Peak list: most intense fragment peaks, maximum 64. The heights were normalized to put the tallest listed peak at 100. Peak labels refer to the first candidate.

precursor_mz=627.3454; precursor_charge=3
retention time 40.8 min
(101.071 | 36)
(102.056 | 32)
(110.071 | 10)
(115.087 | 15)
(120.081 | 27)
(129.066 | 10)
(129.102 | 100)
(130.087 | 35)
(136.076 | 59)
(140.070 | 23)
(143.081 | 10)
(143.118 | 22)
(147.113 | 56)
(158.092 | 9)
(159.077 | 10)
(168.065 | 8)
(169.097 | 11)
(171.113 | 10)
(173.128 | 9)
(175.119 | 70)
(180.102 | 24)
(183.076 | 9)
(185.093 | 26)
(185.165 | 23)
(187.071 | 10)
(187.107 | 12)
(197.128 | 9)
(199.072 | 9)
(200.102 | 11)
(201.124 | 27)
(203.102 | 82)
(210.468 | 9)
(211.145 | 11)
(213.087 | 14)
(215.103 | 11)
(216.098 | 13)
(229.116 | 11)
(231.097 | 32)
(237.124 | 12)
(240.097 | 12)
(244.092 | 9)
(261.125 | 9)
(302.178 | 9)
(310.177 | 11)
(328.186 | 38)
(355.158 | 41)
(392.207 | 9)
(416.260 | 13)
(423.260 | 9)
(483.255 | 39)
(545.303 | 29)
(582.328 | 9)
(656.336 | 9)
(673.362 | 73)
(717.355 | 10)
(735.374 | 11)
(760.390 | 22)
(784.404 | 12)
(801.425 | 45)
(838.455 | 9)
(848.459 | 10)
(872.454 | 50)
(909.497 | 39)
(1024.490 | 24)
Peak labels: 101.071 [Q immonium], 102.056 [E immonium], 158.092 [y1-17], 175.119 [y1], 187.107 [a2], 215.103 [b2], 310.177 [b3-18], 328.186 [b3], 355.158 [PDAA internal], 392.207 [y6-18^2+], 416.260 [y3], 545.303 [y4], 656.336 [y5-17], 673.362 [y5], 784.404 [y6-17], 801.425 [y6], 838.455 [b8], 872.454 [y7], 909.497 [b9]
Peptide matches:
1. VDLVKPDAAVAQQEQIR | high, 99%
Theoretical neutral mass: 1879.0163 Da; Error: -1.0 ppm; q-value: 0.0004; Order not fixed by the main ion series: V1-D2, V4-A8, Q15-I16

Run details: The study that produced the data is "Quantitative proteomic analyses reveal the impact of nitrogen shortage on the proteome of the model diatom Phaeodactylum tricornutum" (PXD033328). The biological source of the sample is Phaeodactylum tricornutum. Sample conditions: strain: Pt1 CCMP2561; material: cells; time: 7 days. Cleaved with trypsin. Acquisition: HCD on Q Exactive HF.